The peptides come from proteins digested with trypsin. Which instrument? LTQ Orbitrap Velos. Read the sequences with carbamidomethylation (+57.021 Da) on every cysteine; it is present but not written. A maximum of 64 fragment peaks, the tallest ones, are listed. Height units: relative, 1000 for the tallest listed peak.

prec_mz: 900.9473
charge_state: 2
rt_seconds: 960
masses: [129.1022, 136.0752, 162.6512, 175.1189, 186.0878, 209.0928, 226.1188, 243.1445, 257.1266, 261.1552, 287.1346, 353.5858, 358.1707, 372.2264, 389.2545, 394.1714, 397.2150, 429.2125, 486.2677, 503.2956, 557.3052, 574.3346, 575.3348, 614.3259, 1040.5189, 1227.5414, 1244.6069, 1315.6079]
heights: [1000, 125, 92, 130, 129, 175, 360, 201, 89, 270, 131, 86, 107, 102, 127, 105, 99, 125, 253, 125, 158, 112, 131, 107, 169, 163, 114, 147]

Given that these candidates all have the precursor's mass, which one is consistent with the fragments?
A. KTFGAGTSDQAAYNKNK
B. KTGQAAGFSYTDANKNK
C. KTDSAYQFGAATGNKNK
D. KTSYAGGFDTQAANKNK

B; KTGQAAGFSYTDANKNK. Per candidate, the matched b and y ions number 3 for A, 11 for B, 3 for C and 5 for D.

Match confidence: 99%
Annotated peaks:
m/z 129.1022: y1-H2O
m/z 261.1552: y2
m/z 486.2677: b5
m/z 243.1445: y2-H2O
m/z 1040.5189: y9
m/z 1227.5414: b12
m/z 557.3052: b6
m/z 1315.6079: y12
m/z 287.1346: internal TGQ
m/z 186.0878: internal GQ
m/z 389.2545: y3
m/z 136.0752: immonium Y
m/z 503.2956: y4
m/z 429.2125: internal DANK
m/z 1244.6069: y11
m/z 574.3346: y5
m/z 614.3259: b7
m/z 358.1707: internal TGQA
m/z 372.2264: y3-NH3
m/z 397.2150: b4-H2O
m/z 257.1266: internal GQA